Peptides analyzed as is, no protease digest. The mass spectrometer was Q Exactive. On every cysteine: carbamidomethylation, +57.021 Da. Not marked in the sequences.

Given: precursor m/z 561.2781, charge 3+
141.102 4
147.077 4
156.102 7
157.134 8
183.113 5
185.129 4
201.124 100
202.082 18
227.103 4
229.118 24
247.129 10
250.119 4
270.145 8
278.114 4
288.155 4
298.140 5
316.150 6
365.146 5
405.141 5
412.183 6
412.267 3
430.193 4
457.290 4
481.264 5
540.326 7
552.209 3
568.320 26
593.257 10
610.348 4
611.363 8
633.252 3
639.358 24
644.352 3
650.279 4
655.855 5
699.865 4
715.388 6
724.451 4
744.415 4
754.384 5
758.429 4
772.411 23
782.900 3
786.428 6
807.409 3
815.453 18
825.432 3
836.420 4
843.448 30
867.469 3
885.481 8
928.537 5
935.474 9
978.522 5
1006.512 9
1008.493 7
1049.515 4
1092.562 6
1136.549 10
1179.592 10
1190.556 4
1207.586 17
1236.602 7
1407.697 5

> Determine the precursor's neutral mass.
It comes to 1680.812 Da, via (m/z − 1.00728) × 3.

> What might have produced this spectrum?
1. DISNYGFPRSVQAID | 0.99

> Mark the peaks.
y2 = 247.129; y8 = 885.481; b2 = 229.118; b3 = 316.150; b4 = 430.193; b5 = 593.257; b6 = 650.279; b11 = 1236.602; y8-H2O = 867.469; b3-H2O = 298.140; b4-H2O = 412.183; b6-NH3 = 633.252; a2 = 201.124; a3 = 288.155; internal SNY = 365.146; internal PRSVQ = 568.320; internal PRSVQA = 639.358

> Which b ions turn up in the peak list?
b2, b3, b4, b5, b6 and b11.